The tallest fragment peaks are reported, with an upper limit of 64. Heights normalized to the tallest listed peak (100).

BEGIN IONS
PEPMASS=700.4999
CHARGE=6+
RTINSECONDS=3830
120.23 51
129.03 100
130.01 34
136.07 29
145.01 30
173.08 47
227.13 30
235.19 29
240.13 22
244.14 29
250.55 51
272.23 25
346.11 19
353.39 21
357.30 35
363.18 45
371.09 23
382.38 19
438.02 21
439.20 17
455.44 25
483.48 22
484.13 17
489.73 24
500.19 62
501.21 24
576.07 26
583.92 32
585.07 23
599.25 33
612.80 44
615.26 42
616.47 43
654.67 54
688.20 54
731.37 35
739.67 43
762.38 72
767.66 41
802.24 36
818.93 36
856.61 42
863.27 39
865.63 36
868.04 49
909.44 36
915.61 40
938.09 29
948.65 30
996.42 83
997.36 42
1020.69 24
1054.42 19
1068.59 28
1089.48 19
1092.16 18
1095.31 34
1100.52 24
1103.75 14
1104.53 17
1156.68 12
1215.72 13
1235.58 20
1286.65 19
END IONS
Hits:
#1 KEENTEAPPHELTEEEKQQILHSEEFVSFFDHSTR	firm
Mods: none | Calculated monoisotopic mass: 4196.9563 Da | Precursor error: -0.1 ppm | Intensity explained: 30% | Measured neutral mass: 4196.956 Da
Annotation: 120.23: Imm-F, 240.13: b2-H2O, 346.11: y3-NH3, 363.18: y3, 455.44: y7++, 484.13: b4-NH3, 500.19: y4, 615.26: y5, 731.37: b6, 762.38: y6, 802.24: b7, 868.04: b15++, 909.44: y7, 996.42: y8 or b9, 1100.52: y27+++, 1104.53: y18++, 1156.68: y29+++

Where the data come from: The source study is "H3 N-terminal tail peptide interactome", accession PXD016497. The origin of the sample is Xenopus laevis. Recorded for this sample: material: egg extract; extract: biotinylated H3.3 N-terminal tail peptide pull-down, streptavidin beads. Enzyme used for proteolysis: trypsin. The peptide ions were fragmented by HCD; the mass spectrometer was Orbitrap Fusion. The fragment scans are low resolution (about ±0.5 m/z).